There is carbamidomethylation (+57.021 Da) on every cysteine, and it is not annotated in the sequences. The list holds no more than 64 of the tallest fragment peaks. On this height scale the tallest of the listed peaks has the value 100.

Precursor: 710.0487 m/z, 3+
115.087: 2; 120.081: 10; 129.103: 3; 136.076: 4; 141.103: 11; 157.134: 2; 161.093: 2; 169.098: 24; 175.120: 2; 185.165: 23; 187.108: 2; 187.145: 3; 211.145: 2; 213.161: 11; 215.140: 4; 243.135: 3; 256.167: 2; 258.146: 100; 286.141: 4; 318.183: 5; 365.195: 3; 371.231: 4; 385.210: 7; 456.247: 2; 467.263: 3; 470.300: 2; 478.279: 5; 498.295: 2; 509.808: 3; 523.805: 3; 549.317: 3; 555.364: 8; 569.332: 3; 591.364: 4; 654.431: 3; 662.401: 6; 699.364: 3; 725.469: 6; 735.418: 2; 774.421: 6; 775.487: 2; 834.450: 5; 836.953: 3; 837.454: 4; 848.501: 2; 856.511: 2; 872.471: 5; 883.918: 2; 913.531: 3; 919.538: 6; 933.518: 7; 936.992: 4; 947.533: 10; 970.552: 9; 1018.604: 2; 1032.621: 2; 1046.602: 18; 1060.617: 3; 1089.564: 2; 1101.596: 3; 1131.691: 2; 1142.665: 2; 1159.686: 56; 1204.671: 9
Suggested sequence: AALEAGVDKLADTVCVTLGPK (0.90)
Calculated mass: 2127.1246 Da
Mass error: -0.1 ppm
Neutral mass: 2127.124 Da
Ion assignments:
115.087 a2
129.103 y1-H2O
256.167 b3
385.210 b4
456.247 b5
498.295 y5-NH3
774.421 y7
836.953 y16^2+
837.454 b9-H2O
872.471 y17^2+
936.992 y18^2+
1089.564 y10

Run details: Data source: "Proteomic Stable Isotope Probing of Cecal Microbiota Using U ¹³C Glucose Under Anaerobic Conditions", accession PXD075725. Recorded for this sample: organism: mouse cecal microbiota; treatment: 100% U-13C glucose labelling; medium: deoxygenated M9 medium with 0.3 g/L sodium thioglycolate; setting: anaerobic incubation. Cleaved with trypsin. Which instrument and fragmentation? Orbitrap Fusion Lumos and HCD.